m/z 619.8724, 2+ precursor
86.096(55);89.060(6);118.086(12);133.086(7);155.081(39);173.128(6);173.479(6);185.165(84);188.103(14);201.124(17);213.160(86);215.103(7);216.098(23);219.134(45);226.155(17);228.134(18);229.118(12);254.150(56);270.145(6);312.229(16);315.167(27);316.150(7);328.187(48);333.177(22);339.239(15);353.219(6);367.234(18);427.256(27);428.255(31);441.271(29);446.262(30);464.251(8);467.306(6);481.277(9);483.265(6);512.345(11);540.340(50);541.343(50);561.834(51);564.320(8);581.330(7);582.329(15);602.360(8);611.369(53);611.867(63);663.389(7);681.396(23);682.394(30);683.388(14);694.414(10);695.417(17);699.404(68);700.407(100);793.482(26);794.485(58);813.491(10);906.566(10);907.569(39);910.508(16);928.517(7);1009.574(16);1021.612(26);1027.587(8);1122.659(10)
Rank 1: VLVDLPGVINTV (secure, 99%)
Mods: none
Error: +1.7 ppm
Backbone bonds with an ion: 9 of 11
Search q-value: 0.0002
Organism: Homo sapiens
Neutral mass: 1237.730 Da
Order not shown by the fragments: V1-L2, P6-G7
Marked peaks:
m/z 86.10: imm. L/I
m/z 118.09: y1
m/z 155.08: internal PG
m/z 185.17: a2
m/z 188.10: internal NT-CO
m/z 201.12: y2-H2O
m/z 213.16: b2
m/z 215.10: internal VD
m/z 216.10: internal NT
m/z 219.13: y2
m/z 228.13: internal IN
m/z 229.12: internal DL
m/z 254.15: internal PGV
m/z 312.23: b3
m/z 315.17: y3-H2O
m/z 316.15: y3-NH3
m/z 328.19: internal LVD
m/z 333.18: y3
m/z 367.23: internal LPGV
m/z 427.26: b4
m/z 428.26: y4-H2O
m/z 441.27: internal LVDL
m/z 446.26: y4
m/z 481.28: internal PGVIN
m/z 512.35: a5
m/z 540.34: b5
m/z 582.33: internal PGVINT
m/z 681.40: y7-H2O
m/z 694.41: b7
m/z 699.40: y7
m/z 793.48: b8
m/z 794.49: y8-H2O
m/z 906.57: b9

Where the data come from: This one is from Homo sapiens. Sample conditions: run type: fraction series; strain: SK-N-MC expressing HLA-A*02:01; material: cells; health: Ewing sarcoma; treatment: interferon gamma; dose: 100 IU/mL; time: 24 h; extract: HLA class I peptides (bb7.2 immunoprecipitation); fraction: 2. Digestion: none; peptides measured without protease treatment. Fragment spectra were generated by HCD and measured on Orbitrap Fusion.